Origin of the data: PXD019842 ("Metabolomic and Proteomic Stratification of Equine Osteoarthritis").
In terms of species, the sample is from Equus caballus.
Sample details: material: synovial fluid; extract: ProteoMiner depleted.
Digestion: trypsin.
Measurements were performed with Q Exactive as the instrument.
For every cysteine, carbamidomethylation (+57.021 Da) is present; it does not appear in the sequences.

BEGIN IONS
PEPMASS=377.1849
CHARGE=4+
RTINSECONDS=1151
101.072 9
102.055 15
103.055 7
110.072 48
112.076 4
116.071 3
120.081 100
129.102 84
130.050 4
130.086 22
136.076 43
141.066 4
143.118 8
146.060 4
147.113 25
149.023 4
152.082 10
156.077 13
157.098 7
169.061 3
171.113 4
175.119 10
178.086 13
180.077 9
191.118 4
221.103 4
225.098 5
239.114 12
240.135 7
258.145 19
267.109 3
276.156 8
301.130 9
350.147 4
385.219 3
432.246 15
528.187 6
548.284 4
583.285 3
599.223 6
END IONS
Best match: KTESHEQSFGVEK - 0.90
Modifications: none; Formula: C64H100N18O24; Mass error: -3.5 ppm; Cleavages seen: 4 of 12; Protein match: Factor VII-activating protease (HABP2, A0A5F5PJC3); Residues: 341-353
Fragment ions: 147.113 (y1); 276.156 (y2); 432.246 (y4); 583.285 (b5); 129.102 (y1-H2O); 130.086 (y1-NH3); 258.145 (y2-H2O); 157.098 (internal GV); 225.098 (internal SH); 239.114 (internal HE-CO); 267.109 (internal HE); 101.072 (imm. Q); 102.055 (imm. E); 110.072 (imm. H); 120.081 (imm. F)